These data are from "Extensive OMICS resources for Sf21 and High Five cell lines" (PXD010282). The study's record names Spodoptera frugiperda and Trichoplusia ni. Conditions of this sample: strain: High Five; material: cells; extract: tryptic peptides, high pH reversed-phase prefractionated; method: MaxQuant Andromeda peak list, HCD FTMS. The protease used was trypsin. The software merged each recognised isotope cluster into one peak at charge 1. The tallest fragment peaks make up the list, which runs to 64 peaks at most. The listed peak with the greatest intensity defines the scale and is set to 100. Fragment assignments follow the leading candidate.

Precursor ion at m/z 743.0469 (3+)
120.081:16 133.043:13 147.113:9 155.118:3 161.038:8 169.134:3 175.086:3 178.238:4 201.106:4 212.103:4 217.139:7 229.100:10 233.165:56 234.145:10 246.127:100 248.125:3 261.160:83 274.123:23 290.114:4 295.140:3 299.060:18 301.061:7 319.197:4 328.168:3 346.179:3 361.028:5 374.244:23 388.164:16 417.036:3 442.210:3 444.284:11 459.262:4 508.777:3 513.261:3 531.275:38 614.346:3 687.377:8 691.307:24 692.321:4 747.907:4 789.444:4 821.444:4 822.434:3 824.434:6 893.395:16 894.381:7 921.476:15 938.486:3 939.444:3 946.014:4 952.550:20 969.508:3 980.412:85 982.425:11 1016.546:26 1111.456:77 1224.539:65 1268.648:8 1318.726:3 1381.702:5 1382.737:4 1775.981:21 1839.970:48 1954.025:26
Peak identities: y1 +K (147.113) | y2 +S (234.145) | y4 +PL (444.284) | y9 (1016.546) | y9²⁺ (508.777) | y11 +DH (1268.648) | y12 +L (1381.702) | y13²⁺ +I (747.907) | y14²⁺ +F (821.444) | y16 +PT (1839.970) | y17 +N (1954.025) | b2 +C(cam)I (274.123) | b3 +N (388.164) | y9-CH4SO (952.550) | y14-CH4SO²⁺ (789.444) | y16-CH4SO (1775.981) | a1 (133.043) | a2 (246.127) | internal PTF-H2O (328.168) | internal PTF (346.179) | internal FIL (374.244) | internal PTFI (459.262) | internal PTFILD (687.377) | F immonium (120.081)
Candidates:
- C(cam)INPTFILDHPQIM(ox)SPLSK [99%]
Modifications: carbamidomethylation on C1 and oxidation on M14; Molecular formula: C99H159N25O29S2; Calculated mass: 2226.1177 Da; Matched intensity: 40%; Measured neutral mass: 2226.119 Da; Residues the ladder does not order: C1-I2, P4-T5, D9-H10, P11-S15, P16-L17